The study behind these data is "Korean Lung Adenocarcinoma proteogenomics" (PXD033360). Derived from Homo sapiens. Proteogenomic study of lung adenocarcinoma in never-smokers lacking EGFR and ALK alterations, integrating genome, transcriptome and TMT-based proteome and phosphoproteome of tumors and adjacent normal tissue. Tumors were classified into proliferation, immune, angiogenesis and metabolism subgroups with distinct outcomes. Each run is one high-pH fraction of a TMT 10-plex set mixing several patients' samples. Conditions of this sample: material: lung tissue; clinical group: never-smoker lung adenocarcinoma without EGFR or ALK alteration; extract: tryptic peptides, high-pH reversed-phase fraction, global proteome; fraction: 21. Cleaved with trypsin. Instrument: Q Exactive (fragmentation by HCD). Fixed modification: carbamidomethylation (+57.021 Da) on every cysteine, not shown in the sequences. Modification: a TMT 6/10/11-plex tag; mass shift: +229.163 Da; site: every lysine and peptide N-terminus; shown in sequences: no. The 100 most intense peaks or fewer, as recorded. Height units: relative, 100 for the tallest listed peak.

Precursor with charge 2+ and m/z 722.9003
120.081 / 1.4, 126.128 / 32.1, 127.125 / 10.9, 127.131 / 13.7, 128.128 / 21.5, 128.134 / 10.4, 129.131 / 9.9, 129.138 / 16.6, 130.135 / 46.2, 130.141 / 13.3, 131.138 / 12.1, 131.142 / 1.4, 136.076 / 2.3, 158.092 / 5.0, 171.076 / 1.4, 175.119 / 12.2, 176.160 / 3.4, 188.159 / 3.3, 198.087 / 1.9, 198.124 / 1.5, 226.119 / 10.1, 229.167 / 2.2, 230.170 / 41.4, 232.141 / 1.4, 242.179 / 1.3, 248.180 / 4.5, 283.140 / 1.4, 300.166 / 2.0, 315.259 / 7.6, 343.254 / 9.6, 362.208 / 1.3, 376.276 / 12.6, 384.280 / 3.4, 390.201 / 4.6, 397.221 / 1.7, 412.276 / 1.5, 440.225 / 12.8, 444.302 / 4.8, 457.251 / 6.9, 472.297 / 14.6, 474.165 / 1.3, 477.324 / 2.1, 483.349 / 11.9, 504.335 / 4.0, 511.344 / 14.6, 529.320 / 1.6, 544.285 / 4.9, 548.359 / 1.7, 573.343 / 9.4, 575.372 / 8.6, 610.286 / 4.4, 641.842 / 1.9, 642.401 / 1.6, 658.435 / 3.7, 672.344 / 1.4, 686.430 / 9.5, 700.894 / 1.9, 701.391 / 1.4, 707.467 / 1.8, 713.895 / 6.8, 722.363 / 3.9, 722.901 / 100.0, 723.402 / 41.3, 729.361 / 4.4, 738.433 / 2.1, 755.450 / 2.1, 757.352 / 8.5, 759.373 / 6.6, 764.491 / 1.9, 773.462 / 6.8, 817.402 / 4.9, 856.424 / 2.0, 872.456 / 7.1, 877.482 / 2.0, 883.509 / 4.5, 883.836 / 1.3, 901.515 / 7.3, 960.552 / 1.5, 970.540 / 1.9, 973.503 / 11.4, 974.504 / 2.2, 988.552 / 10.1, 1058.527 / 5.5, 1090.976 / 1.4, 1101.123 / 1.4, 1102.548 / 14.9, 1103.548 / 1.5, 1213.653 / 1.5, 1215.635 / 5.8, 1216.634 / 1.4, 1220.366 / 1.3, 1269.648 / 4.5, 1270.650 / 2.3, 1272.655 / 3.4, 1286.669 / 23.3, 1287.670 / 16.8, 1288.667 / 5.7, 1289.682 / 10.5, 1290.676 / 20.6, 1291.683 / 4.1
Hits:
1. LETLSQSPQGR	near certain
Elemental formula: C58[13C]4H106N17[15N]O21 | Error: -1.7 ppm | Intensity explained: 69% | Bonds covered: 9 of 10
Matched peaks: y1+ (175.119), y2+ (232.141), y4+ (457.251), y5+ (544.285), y6+ (672.344), y7+ (759.373), y8+ (872.456), y9+ (973.503), y10+ (1102.548), b1+ (343.254), b2+ (472.297), b3+ (573.343), b4+ (686.430), b5+ (773.462), b6+ (901.515), b7+ (988.552), b9+ (1213.653), y1-NH3+ (158.092), y4-NH3+ (440.225), b5-H2O+ (755.450), b6-H2O+ (883.509), b7-H2O+ (970.540), a1+ (315.259), a2+ (444.302), a4+ (658.435), a7+ (960.552), precursor-H2O++ (713.895), precursor++ (722.901), int(PQG) (283.140), cleaved tag (230.170), tag reporter (126.128), tag reporter (127.125), tag reporter (127.131), tag reporter (128.128), tag reporter (128.134), tag reporter (129.131), tag reporter (129.138), tag reporter (130.135), tag reporter (130.141), tag reporter (131.138), tag reporter (131.142), precursor++ 13C (723.402), y9+ 13C (974.504), y10+ 13C (1103.548)